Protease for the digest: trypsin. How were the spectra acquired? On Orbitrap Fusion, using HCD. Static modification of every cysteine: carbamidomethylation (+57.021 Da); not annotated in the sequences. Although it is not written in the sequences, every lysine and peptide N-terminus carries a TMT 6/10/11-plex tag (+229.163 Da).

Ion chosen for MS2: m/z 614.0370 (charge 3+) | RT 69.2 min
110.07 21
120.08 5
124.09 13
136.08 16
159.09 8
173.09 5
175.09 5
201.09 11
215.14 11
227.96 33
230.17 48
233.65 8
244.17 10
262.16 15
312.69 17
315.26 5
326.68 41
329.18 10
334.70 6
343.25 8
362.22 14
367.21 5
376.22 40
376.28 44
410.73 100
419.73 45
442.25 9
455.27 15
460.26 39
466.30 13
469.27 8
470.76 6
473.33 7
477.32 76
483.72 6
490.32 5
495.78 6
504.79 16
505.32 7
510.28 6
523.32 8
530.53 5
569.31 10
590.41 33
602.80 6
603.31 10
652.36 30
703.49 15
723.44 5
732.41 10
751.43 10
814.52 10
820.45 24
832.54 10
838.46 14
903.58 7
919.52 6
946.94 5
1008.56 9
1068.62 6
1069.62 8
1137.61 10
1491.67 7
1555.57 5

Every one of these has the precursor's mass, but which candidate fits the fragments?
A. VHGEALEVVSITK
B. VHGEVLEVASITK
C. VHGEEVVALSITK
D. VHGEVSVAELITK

Answer: D (VHGEVSVAELITK). Matched b and y ions by option: 9 for A, 11 for B, 9 for C and 21 for D.

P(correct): 0.99
What each peak is:
110.07	H immonium
173.09	internal AE-CO
201.09	internal AE
215.14	internal IT
230.17	intact tag
233.65	b_2(2+)
262.16	b_3(2+)
326.68	b_4(2+)
367.21	b_5-H2O(2+)
376.22	b_5(2+)
376.28	y_1
410.73	b_6-H2O(2+)
419.73	b_6(2+)
460.26	b_7-H2O(2+)
466.30	b_2
469.27	b_7(2+)
477.32	y_2
504.79	b_8(2+)
523.32	b_3
569.31	b_9(2+)
590.41	y_3
652.36	b_4
703.49	y_4
723.44	a_5
751.43	b_5
814.52	y_5-H2O
820.45	b_6-H2O
832.54	y_5
838.46	b_6
903.58	y_6
919.52	b_7-H2O
1008.56	b_8
1137.61	b_9